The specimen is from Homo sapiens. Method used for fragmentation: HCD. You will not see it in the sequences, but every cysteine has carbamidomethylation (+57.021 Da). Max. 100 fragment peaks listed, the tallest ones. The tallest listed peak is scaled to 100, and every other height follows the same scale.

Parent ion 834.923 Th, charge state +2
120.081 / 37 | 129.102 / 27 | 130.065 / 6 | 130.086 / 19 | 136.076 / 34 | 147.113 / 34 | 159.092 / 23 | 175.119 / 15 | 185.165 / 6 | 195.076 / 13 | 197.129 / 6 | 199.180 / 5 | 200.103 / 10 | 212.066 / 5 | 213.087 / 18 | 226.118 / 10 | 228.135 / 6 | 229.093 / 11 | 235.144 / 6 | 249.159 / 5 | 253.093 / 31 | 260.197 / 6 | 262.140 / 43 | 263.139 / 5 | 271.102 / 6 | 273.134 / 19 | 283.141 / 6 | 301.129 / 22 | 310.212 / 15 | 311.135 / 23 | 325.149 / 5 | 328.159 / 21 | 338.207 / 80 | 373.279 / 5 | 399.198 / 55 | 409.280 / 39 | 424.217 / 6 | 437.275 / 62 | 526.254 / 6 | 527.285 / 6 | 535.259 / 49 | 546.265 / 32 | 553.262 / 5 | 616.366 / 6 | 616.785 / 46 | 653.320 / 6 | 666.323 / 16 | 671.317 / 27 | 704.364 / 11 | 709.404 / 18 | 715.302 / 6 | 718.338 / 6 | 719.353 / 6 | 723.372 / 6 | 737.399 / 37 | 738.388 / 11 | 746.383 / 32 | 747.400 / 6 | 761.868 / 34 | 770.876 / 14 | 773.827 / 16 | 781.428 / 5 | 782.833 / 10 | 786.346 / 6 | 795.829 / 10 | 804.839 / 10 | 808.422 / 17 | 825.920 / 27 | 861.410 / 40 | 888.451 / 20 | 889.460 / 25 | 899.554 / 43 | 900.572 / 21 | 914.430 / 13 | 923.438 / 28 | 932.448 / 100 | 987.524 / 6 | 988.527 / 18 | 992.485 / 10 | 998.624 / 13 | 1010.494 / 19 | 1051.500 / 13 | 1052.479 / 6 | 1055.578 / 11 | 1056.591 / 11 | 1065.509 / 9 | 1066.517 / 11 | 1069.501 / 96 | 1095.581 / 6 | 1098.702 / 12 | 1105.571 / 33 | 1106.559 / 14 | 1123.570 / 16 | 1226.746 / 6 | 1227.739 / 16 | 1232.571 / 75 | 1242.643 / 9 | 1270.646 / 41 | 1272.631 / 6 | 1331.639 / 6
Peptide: [Gln->pyro-Glu]-QLLVYHADSLFHDK 99%
Mods: cyclisation to pyroglutamate on the N-terminus
Elemental formula: C78H113N19O22
Backbone bonds with an ion: 11 of 13
Organism: Homo sapiens
Order not shown by the fragments: Q1-L3
Peak assignments: imm F (120.081), y1-H2O (129.102), y1-NH3 (130.086), imm Y (136.076), y1 (147.113), a2 (197.129), internal-VY-CO (235.144), internal-HD (253.093), y2 (262.140), internal-VY (263.139), internal-YH-CO (273.134), internal-YH (301.129), a3 (310.212), b3 (338.207), y3 (399.198), a4 (409.280), b4 (437.275), y9-H2O++ (526.254), y9++ (535.259), y4 (546.265), y10++ (616.785), y11++ (666.323), b12++ (704.364), a6 (709.404), b6 (737.399), y6 (746.383), b13++ (761.868), prec-H2O++ (825.920), y7 (861.410), y8-H2O (914.430), y8 (932.448), b9-H2O (992.485), b9 (1010.494), y9-H2O (1051.500), y9-NH3 (1052.479), y9 (1069.501), a10 (1095.581), b10-H2O (1105.571), b10-NH3 (1106.559), b10 (1123.570), y10 (1232.571), a11 (1242.643), b11 (1270.646), y11 (1331.639)